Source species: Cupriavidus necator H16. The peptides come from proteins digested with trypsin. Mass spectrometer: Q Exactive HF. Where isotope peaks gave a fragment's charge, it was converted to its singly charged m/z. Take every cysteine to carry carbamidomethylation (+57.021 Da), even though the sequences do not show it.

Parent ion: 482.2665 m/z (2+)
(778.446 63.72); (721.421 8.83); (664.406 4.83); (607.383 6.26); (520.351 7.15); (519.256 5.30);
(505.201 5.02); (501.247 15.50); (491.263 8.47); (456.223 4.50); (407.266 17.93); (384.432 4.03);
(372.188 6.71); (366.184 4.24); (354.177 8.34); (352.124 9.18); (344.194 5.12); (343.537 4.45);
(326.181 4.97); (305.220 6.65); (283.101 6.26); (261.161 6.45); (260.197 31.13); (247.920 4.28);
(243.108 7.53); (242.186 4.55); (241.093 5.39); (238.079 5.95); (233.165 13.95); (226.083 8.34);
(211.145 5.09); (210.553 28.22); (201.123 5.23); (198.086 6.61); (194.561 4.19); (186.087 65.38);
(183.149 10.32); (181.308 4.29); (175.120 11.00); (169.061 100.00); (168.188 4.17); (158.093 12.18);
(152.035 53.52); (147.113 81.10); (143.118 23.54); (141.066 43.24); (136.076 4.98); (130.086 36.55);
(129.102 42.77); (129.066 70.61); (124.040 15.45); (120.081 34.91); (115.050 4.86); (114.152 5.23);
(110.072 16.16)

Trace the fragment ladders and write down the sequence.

In neutral form, the 2+ precursor at m/z 482.2665 has a mass of 962.518 Da.

y fragments, read from the C-terminus, starting with one water and one proton (19.018):
y1 147.113: +128.095 = K
y2 260.197: +113.084 = L/I
y3 407.266: +147.069 = F
y4 520.351: +113.085 = L/I
y5 607.383: +87.032 = S
y6 664.406: +57.023 = G
y7 721.421: +57.015 = G
y8 778.446: +57.025 = G
Difference between MH+ and the last y ion: 185.08 = tentatively A + N, or G + Q, order unknown

b fragments, read from the N-terminus, starting with one proton (1.007):
b2 186.087: +185.080 = tentatively A + N, or G + Q, order unknown
b3 243.108: +57.021 = G

The steps fix [185.080 Da]GGGSLFLK, where a mass stands for residues that they leave open. Each L may be isoleucine.

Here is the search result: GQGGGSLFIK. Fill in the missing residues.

Gap 185.080 -> GQ (185.080)
Whole peptide: calculated 962.519 Da, measured 962.518.

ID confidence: 99%
Labelled peaks: 169.061 (b2-17), 147.113 (y1), 186.087 (b2), 778.446 (y8), 129.102 (y1-18), 130.086 (y1-17), 120.081 (imm(F)), 260.197 (y2), 407.266 (y3), 233.165 (int. LF-28), 158.093 (a2), 721.421 (y7), 226.083 (b3-17), 243.108 (b3), 520.351 (y4), 261.161 (int. LF), 283.101 (b4-17), 607.383 (y5), 201.123 (int. SL), 115.050 (int. GG), 664.406 (y6), 242.186 (y2-18)